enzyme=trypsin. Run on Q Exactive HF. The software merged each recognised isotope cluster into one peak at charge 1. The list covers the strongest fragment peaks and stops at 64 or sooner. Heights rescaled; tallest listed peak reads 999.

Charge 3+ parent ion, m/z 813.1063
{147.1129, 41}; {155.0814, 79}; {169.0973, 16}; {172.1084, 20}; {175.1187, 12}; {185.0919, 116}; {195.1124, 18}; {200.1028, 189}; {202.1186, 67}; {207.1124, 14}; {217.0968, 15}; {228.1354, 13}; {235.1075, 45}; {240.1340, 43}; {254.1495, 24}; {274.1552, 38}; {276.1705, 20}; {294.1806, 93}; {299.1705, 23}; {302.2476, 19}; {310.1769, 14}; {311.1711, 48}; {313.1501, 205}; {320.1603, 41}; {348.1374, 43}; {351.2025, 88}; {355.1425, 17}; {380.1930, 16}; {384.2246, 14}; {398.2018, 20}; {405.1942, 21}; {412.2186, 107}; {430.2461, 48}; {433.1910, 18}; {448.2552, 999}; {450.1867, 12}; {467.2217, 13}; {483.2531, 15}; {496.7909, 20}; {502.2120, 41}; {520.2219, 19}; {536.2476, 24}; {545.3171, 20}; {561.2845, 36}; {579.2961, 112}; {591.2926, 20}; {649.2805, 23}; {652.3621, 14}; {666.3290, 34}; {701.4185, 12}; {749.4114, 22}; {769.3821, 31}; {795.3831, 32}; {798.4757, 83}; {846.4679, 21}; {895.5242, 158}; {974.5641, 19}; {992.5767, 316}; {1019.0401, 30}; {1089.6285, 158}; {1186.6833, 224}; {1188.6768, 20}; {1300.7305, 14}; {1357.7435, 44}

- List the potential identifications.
  [Acetyl]-AAQVAPAAASSLGNPPPPPPSELKK, high, 99%

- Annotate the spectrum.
  - 147.1129: y1
- 185.0919: b2
- 240.1340: internal APA
- 299.1705: internal AQV
- 311.1711: internal APAA
- 313.1501: b3
- 384.2246: a4
- 398.2018: internal PAAAS
- 412.2186: b4
- 483.2531: b5
- 496.7909: y9^2+
- 545.3171: y10^2+
- 652.3621: internal PPSELK
- 701.4185: y6
- 798.4757: y7
- 895.5242: y8
- 974.5641: y9-H2O
- 992.5767: y9
- 1089.6285: y10
- 1186.6833: y11
- 1300.7305: y12
- 1357.7435: y13

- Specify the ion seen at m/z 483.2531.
  For m/z 483.2531, the assignment is b5: the first 5 residues (AAQVA), charge 1+.